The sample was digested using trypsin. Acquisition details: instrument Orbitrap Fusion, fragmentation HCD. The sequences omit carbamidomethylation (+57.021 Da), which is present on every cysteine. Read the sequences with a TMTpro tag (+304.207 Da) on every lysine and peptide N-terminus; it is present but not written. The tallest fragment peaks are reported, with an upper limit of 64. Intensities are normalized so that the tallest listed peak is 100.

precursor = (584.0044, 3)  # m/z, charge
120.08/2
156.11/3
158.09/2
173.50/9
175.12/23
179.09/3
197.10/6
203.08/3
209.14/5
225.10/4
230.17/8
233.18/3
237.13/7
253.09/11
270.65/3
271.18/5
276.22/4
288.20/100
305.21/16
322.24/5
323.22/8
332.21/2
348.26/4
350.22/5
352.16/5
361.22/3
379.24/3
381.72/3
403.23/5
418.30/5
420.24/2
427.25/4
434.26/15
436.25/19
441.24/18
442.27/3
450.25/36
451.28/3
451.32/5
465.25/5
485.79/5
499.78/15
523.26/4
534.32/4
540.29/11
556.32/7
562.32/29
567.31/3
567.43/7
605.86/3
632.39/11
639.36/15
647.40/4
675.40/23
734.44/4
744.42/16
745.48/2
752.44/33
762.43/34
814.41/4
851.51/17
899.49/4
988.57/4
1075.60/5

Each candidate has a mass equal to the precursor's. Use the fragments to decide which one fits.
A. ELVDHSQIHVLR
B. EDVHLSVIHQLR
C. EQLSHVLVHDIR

Answer: C (EQLSHVLVHDIR). The matched b and y ions number 3 for A, 3 for B and 19 for C.

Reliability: confident
Identified fragments: 175.12: y1 +R | 288.20: y2 +I | 403.23: y3 +D | 540.29: y4 +H | 270.65: y4++ | 639.36: y5 +V | 752.44: y6 +L | 851.51: y7 +V | 988.57: y8 +H | 1075.60: y9 +S | 434.26: b1 +E | 562.32: b2 +Q | 675.40: b3 +L | 762.43: b4 +S | 899.49: b5 +H | 450.25: b5++ | 499.78: b6++ +V | 556.32: b7++ +L | 605.86: b8++ +V | 158.09: y1-NH3 | 271.18: y2-NH3 | 523.26: y4-NH3 | 734.44: y6-H2O | 485.79: y8-H2O++ | 744.42: b4-H2O | 441.24: b5-H2O++ | 534.32: a2 | 647.40: a3 | 197.10: internal SH-CO | 209.14: internal HV-CO | 225.10: internal SH | 237.13: internal HV | 253.09: internal HD | 350.22: internal HVL | 352.16: internal VHD | 465.25: internal LVHD | 305.21: intact tag